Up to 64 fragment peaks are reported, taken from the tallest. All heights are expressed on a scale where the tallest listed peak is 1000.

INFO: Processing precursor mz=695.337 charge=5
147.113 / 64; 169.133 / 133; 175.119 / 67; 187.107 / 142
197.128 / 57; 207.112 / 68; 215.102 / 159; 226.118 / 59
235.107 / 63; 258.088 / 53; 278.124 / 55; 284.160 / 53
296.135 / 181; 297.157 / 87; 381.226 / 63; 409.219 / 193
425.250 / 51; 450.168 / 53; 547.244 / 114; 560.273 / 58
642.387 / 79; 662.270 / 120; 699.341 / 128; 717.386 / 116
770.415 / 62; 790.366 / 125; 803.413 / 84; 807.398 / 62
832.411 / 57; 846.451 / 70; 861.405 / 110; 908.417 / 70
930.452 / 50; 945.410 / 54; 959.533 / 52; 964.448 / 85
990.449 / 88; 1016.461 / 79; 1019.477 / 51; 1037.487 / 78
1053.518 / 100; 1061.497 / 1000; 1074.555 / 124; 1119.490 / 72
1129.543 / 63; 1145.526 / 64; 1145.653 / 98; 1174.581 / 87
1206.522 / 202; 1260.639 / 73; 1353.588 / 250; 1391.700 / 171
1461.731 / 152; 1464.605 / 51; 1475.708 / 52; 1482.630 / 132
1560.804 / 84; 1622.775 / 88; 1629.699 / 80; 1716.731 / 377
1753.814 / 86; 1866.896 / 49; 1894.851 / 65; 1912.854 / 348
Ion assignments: 1716.731 y(14), 1912.854 y(16), 1353.588 y(11), 1206.522 y(10), 409.219 b(4), 296.135 b(3), 1461.731 b(14), 187.107 VS internal, 169.133 VP-CO internal, 1482.630 y(12), 790.366 y(6), 662.270 y(5), 547.244 y(4), 861.405 y(7), 990.449 y(8), 297.157 PQA internal, 1560.804 b(15), 1629.699 y(13), 1037.487 b(10), 1119.490 y(9), 207.112 SF-CO internal, 175.119 y(1), 1894.851 y(16)-H2O, 1145.526 y(20)-H2O++, 381.226 a(4), 235.107 SF internal, 807.398 b(8), 226.118 PQ internal, 560.273 PVSFE internal, 197.128 VP internal, 278.124 b(3)-H2O, 284.160 PVS internal, 425.250 KPQA internal, 1019.477 b(10)-H2O
Match: ASHLPTEATEKPQAVPVSFEFSEEAKDENER 0.99
Elemental formula: C150H230N40O55
Explained intensity: 54%
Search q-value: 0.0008
Precursor neutral mass: 3471.649 Da
Order not fixed by the main ion series: A1-H3, P5-A8, T9-E10, K11-A14, P16-V17, E28-E30

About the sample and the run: Source organism: Cricetulus griseus. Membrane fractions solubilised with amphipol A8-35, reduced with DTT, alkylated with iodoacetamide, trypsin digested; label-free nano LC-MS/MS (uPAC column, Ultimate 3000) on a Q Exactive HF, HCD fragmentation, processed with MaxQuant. The sample: strain: CHO cells; material: cells; extract: membrane fraction. Proteolysis was carried out with trypsin. Instrument used: Q Exactive HF. Fragment peaks have been charge-reduced to 1+ wherever their charge could be determined.